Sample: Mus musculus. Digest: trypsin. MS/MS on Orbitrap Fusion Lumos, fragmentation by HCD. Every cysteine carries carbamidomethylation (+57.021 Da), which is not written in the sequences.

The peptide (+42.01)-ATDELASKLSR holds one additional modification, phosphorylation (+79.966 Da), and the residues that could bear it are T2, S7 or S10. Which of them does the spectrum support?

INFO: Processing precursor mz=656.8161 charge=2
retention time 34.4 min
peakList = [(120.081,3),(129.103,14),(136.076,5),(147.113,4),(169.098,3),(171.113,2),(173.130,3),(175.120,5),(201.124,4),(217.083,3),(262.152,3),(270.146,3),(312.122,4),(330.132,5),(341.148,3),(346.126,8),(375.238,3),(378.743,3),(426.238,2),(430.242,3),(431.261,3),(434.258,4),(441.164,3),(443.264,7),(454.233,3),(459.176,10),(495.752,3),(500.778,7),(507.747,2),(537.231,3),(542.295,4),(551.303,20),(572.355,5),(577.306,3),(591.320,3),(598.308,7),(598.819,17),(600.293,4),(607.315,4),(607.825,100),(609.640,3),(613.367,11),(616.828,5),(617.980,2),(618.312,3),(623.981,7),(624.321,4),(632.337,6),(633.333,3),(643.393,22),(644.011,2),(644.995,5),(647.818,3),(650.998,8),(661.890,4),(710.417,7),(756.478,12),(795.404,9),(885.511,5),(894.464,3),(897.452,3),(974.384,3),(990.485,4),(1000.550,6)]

It is on S7, making the peptide (+42.01)-ATDELAS(+79.97)KLSR. On the basis of y2 at 262.152 and y3 at 375.238, the site that fits is S7, not S10. b3 at 330.132 and b4 at 459.176 will fit S7 but will not fit T2.

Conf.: 98%
Peak labels: 175.120 (y1); 262.152 (y2); 375.238 (y3); 600.293 (y10^2); 330.132 (b3); 459.176 (b4); 572.355 (y5-H3PO4); 643.393 (y6-H3PO4); 756.478 (y7-H3PO4); 378.743 (y7-H3PO4^2); 885.511 (y8-H3PO4); 443.264 (y8-H3PO4^2); 1000.550 (y9-H3PO4); 500.778 (y9-H3PO4^2); 551.303 (y10-H3PO4^2); 312.122 (b3-H2O); 441.164 (b4-H2O); 607.825 (p-H3PO4^2); 647.818 (p-H2O^2); 173.130 (internal-LS-CO); 201.124 (internal-LS); 217.083 (internal-TD); 346.126 (internal-TDE)